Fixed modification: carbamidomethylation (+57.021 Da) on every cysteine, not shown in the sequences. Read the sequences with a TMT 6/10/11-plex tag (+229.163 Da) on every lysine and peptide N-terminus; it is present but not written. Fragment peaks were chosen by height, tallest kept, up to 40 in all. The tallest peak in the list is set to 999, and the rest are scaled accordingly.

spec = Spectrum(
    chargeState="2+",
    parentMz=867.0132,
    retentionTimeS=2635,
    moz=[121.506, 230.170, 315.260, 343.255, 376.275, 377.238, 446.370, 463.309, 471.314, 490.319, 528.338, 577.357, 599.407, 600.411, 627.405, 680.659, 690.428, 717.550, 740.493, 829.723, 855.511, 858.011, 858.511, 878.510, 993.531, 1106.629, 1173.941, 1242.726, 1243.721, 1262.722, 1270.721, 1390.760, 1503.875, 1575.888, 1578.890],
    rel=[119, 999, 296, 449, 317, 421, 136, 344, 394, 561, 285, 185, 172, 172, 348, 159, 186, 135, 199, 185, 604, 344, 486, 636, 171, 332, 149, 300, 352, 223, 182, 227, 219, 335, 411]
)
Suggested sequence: LQGVLDSTLNSK
How sure: 99%
Cleavages seen: 10 of 11
Taxon: Mus musculus
Order not fixed by the main ion series: S7-T8
Identified fragments:
230.170,cleaved tag
315.260,a1
343.255,b1
376.275,y1
463.309,y2
471.314,b2
528.338,b3
577.357,y3
599.407,a4
627.405,b4
690.428,y4
740.493,b5
855.511,b6
858.011,parent-H2O++
858.511,parent-NH3++
878.510,y6
993.531,y7
1106.629,y8
1242.726,a10
1243.721,a10 isotope
1262.722,y10
1270.721,b10
1390.760,y11

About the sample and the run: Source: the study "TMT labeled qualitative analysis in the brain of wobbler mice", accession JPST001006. The sample comes from Mus musculus. Conditions of this sample: material: brain; tmt mix: wobbler and wild type; fraction: 5. enzyme=trypsin. The data come from Q Exactive.